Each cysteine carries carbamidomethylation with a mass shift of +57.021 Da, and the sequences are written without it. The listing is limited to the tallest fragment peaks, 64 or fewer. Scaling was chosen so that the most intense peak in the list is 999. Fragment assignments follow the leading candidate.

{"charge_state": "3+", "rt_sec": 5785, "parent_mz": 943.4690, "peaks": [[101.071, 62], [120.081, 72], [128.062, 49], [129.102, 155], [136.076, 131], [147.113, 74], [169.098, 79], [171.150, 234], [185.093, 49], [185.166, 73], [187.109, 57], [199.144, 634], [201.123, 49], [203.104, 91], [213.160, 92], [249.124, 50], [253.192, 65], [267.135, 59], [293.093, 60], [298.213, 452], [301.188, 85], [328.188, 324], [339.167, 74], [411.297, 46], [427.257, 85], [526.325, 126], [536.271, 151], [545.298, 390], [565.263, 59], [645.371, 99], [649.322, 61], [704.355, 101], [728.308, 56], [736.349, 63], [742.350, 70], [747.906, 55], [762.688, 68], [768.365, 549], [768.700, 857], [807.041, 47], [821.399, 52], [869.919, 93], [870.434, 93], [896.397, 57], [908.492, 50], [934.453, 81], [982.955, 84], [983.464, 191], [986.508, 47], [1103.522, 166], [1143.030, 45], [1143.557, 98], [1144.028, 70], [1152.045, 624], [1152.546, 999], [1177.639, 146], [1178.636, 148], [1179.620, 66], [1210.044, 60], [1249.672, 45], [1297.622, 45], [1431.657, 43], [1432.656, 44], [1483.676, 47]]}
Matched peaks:
147.113 → y1 +K
821.399 → y8
649.322 → y12^2+
869.919 → y17^2+
982.955 → y19^2+ +PE
1103.522 → y22^2+ +PGS
1152.045 → y23^2+ +P
199.144 → b2 +VV
298.213 → b3 +V
411.297 → b4 +L
526.325 → b5 +D
129.102 → y1-H2O
1143.030 → y23-H2O^2+
171.150 → a2
328.188 → internal VLD
339.167 → internal PPGS
427.257 → internal VVLD
565.263 → internal PPGSPE
983.464 → y19^2+ isotope
1152.546 → y23^2+ isotope
ID: VVVLDPPGSPEPAEGSPHELSNTSEGVK - 0.90
Modifications: none
Chemical formula: C122H194N32O45
Cleavages seen: 10 of 27
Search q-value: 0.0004
Neutral mass: 2827.385 Da
Residues the ladder does not order: P7-S9, P10-E11, P12-S16, P17-L20, S21-V27

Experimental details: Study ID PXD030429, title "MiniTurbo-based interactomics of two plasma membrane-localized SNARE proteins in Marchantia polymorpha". The sample comes from Marchantia polymorpha. Peptides were produced with trypsin as the protease. Acquisition: HCD on Q Exactive.